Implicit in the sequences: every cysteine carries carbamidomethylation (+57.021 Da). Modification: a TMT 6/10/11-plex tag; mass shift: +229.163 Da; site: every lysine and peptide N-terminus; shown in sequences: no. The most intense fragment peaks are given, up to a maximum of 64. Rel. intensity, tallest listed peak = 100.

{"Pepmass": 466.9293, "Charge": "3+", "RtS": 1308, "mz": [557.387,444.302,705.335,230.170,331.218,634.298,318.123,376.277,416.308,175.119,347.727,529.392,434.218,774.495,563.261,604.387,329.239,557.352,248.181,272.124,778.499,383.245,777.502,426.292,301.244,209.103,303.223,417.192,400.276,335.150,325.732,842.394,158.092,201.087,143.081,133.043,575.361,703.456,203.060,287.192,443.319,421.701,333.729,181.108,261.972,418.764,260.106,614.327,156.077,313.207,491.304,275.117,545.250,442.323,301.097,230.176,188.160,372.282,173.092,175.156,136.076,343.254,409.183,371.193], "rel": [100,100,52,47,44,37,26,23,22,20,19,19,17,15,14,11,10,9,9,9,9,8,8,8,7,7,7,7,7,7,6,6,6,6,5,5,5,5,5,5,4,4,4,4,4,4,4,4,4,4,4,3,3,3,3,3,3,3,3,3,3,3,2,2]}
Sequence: TLLHAAEVCR
Est. probability: 99%
PTMs: only the fixed ones; Calculated mass: 1397.7652 Da; Mass error: +0.6 ppm; Cleavages seen: 9 of 9; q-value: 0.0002
Ion assignments:
ion	m/z
immonium C(cam)	133.043
internal AA	143.081
y1-NH3	158.092
internal AE-CO	173.092
y1	175.119
internal HA-CO	181.108
internal AE	201.087
internal HA	209.103
whole tag	230.170
internal VC	260.106
internal AAE	272.124
a1	303.223
y2-NH3	318.123
b1	331.218
y2	335.150
b4(2+)	347.727
internal AAEV	371.193
b5(2+)	383.245
internal HAAE	409.183
a2	416.308
y3-NH3	417.192
b6(2+)	418.764
y7(2+)	421.701
b2-H2O	426.292
y3	434.218
b2	444.302
a3	529.392
y4-H2O	545.250
b3	557.387
y4	563.261
y5	634.298
y6	705.335
y7	842.394

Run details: The sample derives from Rattus norvegicus. The sample: material: whole brain. Digestion protease: trypsin. Mass spectrometer Orbitrap Fusion, fragmentation HCD.